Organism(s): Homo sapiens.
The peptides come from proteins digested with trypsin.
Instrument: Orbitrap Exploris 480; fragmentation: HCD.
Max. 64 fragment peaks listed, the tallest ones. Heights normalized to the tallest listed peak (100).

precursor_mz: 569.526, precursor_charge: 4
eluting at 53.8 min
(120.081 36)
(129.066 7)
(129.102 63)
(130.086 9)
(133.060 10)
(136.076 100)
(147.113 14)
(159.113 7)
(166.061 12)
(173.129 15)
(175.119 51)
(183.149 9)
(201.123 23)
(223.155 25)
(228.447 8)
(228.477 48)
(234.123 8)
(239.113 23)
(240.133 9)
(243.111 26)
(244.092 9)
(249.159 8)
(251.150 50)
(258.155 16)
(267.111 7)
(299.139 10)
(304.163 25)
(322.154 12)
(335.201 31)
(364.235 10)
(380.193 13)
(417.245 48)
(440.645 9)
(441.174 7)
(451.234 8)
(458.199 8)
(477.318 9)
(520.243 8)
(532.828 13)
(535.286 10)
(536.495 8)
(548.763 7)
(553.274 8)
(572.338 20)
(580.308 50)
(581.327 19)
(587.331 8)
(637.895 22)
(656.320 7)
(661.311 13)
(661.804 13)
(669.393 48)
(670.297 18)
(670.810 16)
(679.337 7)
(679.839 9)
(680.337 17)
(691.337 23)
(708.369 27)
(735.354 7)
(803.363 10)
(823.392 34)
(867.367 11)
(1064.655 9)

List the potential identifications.
LHEAHFKEMESIDQYIER, probability 0.99

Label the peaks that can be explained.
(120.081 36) imm(F)
(129.066 7) ?
(129.102 63) ?
(130.086 9) ?
(133.060 10) ?
(136.076 100) imm(Y)
(147.113 14) ?
(159.113 7) ?
(166.061 12) ?
(173.129 15) int. SI-28
(175.119 51) y1
(183.149 9) ?
(201.123 23) int. SI
(223.155 25) a2
(228.447 8) ?
(228.477 48) ?
(234.123 8) ?
(239.113 23) ?
(240.133 9) ?
(243.111 26) ?
(244.092 9) int. DQ
(249.159 8) ?
(251.150 50) b2
(258.155 16) ?
(267.111 7) ?
(299.139 10) ?
(304.163 25) y2
(322.154 12) ?
(335.201 31) ?
(364.235 10) ?
(380.193 13) b3
(417.245 48) y3
(440.645 9) ?
(441.174 7) ?
(451.234 8) b4
(458.199 8) ?
(477.318 9) ?
(520.243 8) int. IDQY
(532.828 13) ?
(535.286 10) ?
(536.495 8) ?
(548.763 7) ?
(553.274 8) ?
(572.338 20) ?
(580.308 50) y4
(581.327 19) ?
(587.331 8) ?
(637.895 22) ?
(656.320 7) ?
(661.311 13) b11-18^2
(661.804 13) b11-17^2
(669.393 48) ?
(670.297 18) ?
(670.810 16) ?
(679.337 7) ?
(679.839 9) ?
(680.337 17) ?
(691.337 23) y5-17
(708.369 27) y5
(735.354 7) b6
(803.363 10) ?
(823.392 34) y6
(867.367 11) ?
(1064.655 9) ?

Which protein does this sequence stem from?
Nucleolar and spindle-associated protein 1 (NUSAP1, Q9BXS6), residues 188 to 205.

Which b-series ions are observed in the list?
b2, b3, b4 and b6.

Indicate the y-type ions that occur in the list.
y1, y2, y3, y4, y5 and y6.

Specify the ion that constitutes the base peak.
The ion imm(Y) gives the peak at m/z 136.076; it corresponds to the immonium ion of tyrosine.